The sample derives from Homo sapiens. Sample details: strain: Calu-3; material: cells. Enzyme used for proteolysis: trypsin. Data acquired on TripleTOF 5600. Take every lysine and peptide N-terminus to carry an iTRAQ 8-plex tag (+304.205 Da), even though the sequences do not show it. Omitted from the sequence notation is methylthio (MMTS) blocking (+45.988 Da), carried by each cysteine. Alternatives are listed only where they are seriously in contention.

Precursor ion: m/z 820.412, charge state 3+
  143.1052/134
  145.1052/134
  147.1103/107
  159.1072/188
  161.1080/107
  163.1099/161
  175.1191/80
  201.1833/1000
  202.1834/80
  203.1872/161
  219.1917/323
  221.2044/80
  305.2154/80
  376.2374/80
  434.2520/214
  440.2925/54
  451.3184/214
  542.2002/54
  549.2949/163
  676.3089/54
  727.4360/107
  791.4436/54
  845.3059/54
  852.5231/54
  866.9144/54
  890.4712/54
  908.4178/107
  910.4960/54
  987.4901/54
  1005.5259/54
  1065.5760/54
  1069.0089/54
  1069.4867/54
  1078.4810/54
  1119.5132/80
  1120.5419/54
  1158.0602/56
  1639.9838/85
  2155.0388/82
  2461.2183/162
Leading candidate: EDTEEYNLRDYFEK, strong, 90%
Elemental formula: C95[13C]14H163N25[15N]2O37 | Calculated mass: 2458.2114 Da | Intensity explained: 18% | Taxon: Homo sapiens | Precursor neutral mass: 2458.214 Da | Order taken from the database: D2-E5, Y6-R9, D10-Y11, F12-E13
Peak annotations: 305.2154 (cleaved tag) | 434.2520 (b1) | 451.3184 (y1) | 727.4360 (y3) | 866.9144 (b11++) | 908.4178 (b5) | 987.4901 (y5-H2O) | 1005.5259 (y5)